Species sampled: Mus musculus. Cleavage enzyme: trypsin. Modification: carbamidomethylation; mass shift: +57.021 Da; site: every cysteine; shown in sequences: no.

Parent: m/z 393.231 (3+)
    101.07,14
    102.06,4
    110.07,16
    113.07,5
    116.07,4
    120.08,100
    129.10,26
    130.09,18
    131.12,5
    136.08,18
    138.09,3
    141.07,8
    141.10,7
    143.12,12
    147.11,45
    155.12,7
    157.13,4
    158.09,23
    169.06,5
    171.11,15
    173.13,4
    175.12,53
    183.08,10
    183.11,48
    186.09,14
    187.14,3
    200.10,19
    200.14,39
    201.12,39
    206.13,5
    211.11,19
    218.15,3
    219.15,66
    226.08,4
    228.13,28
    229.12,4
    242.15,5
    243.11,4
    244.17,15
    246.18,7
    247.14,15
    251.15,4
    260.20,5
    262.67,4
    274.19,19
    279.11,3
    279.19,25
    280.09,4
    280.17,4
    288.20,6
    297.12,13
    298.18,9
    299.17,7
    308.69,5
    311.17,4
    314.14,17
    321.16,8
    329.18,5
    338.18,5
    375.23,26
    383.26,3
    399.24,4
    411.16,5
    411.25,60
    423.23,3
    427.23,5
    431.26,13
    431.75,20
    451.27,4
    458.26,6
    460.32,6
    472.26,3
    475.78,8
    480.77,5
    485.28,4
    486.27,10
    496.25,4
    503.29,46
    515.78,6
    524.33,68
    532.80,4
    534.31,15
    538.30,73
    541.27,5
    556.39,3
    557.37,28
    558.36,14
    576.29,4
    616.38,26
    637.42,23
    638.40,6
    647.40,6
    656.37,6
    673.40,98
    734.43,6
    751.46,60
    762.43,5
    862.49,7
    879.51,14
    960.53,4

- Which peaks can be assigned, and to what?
  175.12 y1 +R, 274.19 y2 +V, 411.25 y3 +H, 206.13 y3^2+, 524.33 y4 +I, 262.67 y4^2+, 751.46 y6 +NI, 879.51 y7 +Q, 475.78 y8^2+ +A, 532.80 y9^2+ +N, 228.13 b2 +LN, 299.17 b3 +A, 427.23 b4 +Q, 541.27 b5 +N, 158.09 y1-NH3, 734.43 y6-NH3, 862.49 y7-NH3, 431.75 y7-NH3^2+, 211.11 b2-NH3, 200.14 a2, 399.24 a4, 314.14 NAQ internal, 101.07 imm. Q, 110.07 imm. H

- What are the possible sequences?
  {"LNAQNIIHVR": "99%"}

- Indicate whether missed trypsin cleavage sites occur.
  The peptide contains none.

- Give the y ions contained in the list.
  y1, y2, y3, y4, y6, y7, y8 and y9.

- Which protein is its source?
  Tetraspanin-15 (Tspan15, F7BWT7), residues 208 to 217.